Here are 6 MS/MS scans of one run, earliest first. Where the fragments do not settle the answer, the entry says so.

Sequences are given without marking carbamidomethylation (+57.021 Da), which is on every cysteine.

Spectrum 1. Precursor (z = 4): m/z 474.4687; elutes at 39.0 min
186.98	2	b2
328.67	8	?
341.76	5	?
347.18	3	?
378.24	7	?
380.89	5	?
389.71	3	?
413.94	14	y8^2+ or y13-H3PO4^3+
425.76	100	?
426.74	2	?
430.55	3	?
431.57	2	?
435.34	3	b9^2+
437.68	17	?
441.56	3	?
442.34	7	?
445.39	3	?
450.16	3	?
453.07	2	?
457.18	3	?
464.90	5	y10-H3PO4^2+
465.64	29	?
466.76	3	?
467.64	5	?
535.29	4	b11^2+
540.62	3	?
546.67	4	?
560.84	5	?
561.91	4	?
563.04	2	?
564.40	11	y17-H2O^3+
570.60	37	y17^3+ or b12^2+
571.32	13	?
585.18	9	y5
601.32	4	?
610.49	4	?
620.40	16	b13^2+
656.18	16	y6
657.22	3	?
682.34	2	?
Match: GEATAERPGEAAVASS(ph)PSK - moderate, 65% or GEATAERPGEAAVASSPS(ph)K - very low, 10% or GEATAERPGEAAVAS(ph)SPSK - very low, 10%

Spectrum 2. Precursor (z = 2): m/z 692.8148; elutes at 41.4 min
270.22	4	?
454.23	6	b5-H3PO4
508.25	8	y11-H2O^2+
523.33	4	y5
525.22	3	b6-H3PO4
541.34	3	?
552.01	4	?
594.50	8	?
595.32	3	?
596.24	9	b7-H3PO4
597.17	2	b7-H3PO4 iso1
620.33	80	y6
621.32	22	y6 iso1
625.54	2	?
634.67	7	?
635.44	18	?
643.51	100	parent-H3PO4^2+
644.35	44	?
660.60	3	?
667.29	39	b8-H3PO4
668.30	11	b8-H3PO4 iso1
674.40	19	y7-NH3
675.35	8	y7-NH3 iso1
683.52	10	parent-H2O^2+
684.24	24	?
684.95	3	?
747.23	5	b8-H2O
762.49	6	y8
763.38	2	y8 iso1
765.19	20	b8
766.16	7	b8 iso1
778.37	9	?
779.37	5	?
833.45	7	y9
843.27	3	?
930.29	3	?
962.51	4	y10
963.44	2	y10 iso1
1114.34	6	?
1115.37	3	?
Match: S(ph)PSAEAAAPPPGPR - high, 85% or SPS(ph)AEAAAPPPGPR - very low, 5%

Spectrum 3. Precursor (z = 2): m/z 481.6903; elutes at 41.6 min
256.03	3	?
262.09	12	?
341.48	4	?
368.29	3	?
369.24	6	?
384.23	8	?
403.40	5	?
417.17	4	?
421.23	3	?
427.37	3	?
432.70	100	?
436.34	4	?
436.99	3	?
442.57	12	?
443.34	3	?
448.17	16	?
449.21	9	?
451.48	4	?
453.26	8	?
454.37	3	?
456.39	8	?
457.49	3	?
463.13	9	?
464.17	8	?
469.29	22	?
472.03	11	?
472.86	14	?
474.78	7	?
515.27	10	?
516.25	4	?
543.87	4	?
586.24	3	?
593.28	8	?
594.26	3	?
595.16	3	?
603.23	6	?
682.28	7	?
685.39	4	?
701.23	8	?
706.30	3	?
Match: none found

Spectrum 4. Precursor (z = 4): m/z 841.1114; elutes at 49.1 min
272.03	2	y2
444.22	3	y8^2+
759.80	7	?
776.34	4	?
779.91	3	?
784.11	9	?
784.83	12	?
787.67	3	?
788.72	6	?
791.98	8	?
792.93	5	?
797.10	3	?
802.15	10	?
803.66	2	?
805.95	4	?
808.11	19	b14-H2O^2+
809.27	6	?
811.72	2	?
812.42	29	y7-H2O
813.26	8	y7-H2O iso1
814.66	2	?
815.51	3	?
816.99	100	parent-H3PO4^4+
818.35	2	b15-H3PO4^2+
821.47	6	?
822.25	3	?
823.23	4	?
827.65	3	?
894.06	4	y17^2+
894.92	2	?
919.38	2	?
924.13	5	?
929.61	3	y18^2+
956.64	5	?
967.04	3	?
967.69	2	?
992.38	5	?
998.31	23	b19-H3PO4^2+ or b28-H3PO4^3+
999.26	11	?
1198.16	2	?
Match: LDHELS(ph)LDRESEAGTGSSEHEDGEREGSPR - low, 40% or LDHELSLDRES(ph)EAGTGSSEHEDGEREGSPR - very low, 35% or something unlisted - very low, 25%

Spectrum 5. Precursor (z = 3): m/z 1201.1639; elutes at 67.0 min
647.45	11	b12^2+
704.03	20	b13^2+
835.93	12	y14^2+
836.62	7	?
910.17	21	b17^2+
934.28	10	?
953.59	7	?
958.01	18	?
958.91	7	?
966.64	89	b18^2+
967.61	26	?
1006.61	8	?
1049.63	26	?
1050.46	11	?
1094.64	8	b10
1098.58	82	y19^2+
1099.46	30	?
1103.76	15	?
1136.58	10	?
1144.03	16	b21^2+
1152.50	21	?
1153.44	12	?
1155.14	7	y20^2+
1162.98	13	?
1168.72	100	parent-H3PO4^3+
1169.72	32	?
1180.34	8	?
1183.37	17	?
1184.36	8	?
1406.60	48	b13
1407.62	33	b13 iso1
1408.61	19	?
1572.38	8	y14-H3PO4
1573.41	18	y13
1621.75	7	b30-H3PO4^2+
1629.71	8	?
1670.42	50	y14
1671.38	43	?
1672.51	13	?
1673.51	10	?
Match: M(ox)LPHAPGVQM(ox)QAIPEDAIPEES(ph)GDEDEEDPDK - high, 90%

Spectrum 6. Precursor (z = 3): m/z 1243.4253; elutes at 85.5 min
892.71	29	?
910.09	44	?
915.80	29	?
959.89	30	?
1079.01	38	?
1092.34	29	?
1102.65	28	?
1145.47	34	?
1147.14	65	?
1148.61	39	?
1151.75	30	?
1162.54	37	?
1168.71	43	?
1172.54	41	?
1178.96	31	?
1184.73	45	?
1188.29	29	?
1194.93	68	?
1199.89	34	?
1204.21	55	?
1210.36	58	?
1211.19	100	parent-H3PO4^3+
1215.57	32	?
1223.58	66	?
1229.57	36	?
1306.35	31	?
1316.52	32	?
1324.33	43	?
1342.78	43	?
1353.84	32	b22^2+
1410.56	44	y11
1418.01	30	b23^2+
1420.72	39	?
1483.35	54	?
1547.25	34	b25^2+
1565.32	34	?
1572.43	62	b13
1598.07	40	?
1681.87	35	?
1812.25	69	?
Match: VYSLPDGTFS(ph)S(ph)EEDEEDEEEEEEEEEEEET - very low, 10% or VYS(ph)LPDGTFS(ph)SEEDEEDEEEEEEEEEEEET - very low, 10% or VYS(ph)LPDGTFSS(ph)EEDEEDEEEEEEEEEEEET - very low, 10% or VYSLPDGT(ph)FS(ph)SEEDEEDEEEEEEEEEEEET - very low, 5% or something unlisted - moderate, 65%

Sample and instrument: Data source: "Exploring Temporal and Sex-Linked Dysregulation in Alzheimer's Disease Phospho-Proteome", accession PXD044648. Taxonomy: Mus musculus. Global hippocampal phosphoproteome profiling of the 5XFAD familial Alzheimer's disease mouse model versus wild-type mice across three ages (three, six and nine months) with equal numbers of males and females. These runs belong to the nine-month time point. Hippocampus lysed in 2% SDS with protease/phosphatase inhibitors, FASP digestion with LysC/trypsin, C18 desalting, TiO2 phosphopeptide enrichment; 300 ng injected, randomized; NanoAcquity UPLC with Orbitrap Elite LC-MS/MS. Conditions of this sample: material: hippocampus; time: 9 months of age; extract: TiO2-enriched phosphopeptides. Proteins were cut into peptides with trypsin. Mass spectrometer LTQ Orbitrap Elite, fragmentation CID. The fragment scans are low resolution (about ±0.5 m/z).